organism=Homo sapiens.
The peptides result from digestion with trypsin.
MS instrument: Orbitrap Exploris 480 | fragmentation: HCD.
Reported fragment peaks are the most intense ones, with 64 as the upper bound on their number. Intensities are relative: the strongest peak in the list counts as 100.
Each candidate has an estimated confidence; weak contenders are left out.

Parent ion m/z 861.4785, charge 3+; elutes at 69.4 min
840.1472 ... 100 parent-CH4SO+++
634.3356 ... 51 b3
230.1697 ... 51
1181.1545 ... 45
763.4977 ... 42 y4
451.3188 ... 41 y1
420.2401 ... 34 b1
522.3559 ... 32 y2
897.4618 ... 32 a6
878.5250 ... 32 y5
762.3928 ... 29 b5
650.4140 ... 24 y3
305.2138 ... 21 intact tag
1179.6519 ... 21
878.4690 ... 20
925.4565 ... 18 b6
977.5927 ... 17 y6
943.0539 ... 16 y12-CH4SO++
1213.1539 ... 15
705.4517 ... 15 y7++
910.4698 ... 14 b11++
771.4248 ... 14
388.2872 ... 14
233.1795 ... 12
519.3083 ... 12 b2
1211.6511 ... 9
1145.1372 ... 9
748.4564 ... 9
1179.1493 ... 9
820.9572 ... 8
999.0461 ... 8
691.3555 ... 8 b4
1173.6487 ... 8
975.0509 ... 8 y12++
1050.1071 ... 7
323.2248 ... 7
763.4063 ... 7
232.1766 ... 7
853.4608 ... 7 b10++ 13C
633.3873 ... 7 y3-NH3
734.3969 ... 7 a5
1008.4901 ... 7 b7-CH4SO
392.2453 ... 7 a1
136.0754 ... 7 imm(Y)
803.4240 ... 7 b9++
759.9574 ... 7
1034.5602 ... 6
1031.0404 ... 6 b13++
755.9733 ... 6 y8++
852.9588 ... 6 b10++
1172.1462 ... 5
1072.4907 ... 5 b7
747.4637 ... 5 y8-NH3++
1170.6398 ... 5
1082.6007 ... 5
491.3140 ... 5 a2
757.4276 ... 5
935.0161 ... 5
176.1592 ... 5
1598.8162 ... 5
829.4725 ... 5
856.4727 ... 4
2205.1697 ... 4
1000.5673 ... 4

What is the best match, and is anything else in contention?
#1 [+304.2071]-DVDGAYM[+15.9949]TK[+304.2071]VDLQAK[+304.2071], probability 0.99

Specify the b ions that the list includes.
b1, b2, b3, b4, b5, b6, b7, b9, b10, b11 and b13.

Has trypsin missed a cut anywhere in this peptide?
1, after K9.